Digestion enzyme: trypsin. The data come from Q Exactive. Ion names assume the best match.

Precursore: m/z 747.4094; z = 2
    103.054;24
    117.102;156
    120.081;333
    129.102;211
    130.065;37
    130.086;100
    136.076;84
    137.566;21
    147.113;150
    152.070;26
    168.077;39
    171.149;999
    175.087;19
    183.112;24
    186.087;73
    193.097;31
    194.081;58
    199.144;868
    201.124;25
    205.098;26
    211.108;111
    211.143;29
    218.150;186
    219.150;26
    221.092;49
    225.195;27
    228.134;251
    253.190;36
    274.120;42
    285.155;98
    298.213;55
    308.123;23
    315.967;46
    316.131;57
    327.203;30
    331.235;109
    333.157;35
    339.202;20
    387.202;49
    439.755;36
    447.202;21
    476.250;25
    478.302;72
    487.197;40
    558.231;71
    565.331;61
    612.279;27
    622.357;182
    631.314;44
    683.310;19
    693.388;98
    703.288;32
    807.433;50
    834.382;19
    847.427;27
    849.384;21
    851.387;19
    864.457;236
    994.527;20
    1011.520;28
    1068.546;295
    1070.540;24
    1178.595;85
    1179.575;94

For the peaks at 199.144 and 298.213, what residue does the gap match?
Between the peaks lies a gap of 99.069, matching valine (V), for which the residue mass is 99.068.

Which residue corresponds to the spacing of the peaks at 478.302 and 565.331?
Taking the difference yields 87.029, in agreement with serine (S), residue mass 87.032.

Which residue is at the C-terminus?
Lysine, i.e. K.

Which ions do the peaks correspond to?
147.113	y1 +K
218.150	y2 +A
331.235	y3 +L
478.302	y4 +F
565.331	y5 +S
622.357	y6 +G
693.388	y7 +A
807.433	y8 +N
864.457	y9 +G
1011.520	y10 +F
1068.546	y11 +G
199.144	b2 +VV
298.213	b3 +V
129.102	y1-H2O
130.086	y1-NH3
201.124	y2-NH3
847.427	y9-NH3
1178.595	y12-H2O
1179.575	y12-NH3
171.149	a2
186.087	int. QG
205.098	int. GF
228.134	int. VQ
285.155	int. VQG
327.203	int. VVQ
333.157	int. QGF
120.081	imm. F

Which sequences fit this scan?
VVVQGFGNAGSFLAK - secure, 99%

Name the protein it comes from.
Glutamate dehydrogenase (gudB, A0A0B6AD81), residues 226 to 240.

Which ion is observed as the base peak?
The m/z 171.149 peak is a2, meaning the first 2 residues (VV), charge 1+, minus CO.

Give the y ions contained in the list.
y1, y2, y3, y4, y5, y6, y7, y8, y9, y10 and y11.

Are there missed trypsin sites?
No missed cleavages.